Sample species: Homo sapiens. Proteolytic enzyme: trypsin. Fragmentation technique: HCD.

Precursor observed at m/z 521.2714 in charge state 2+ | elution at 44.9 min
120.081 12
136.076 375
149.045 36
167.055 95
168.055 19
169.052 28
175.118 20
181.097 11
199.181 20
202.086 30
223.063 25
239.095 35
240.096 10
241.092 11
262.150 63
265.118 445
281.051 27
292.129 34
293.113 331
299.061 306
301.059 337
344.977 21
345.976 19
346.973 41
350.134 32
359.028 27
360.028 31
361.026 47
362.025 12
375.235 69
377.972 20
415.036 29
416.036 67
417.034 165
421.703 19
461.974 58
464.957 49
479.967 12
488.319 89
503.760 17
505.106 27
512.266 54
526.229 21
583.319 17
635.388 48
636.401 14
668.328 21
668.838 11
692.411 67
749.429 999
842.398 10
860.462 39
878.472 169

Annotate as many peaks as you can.
120.081  immonium F
136.076  immonium Y
175.118  y1
262.150  y2
265.118  a2
293.113  b2
350.134  b3
375.235  y3
488.319  y4
512.266  precursor-H2O++
635.388  y5
692.411  y6
749.429  y7
860.462  y8-H2O
878.472  y8

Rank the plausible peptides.
YQ(+0.98)GGFLISR
How sure: 99%

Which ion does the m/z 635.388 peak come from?
The peak at m/z 635.388 belongs to y5, i.e. the last 5 residues (FLISR), charge 1+.

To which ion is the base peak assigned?
m/z 749.429: y7, the last 7 residues (GGFLISR), charge 1+.

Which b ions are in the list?
b2 and b3.

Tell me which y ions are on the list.
y1, y2, y3, y4, y5, y6, y7 and y8.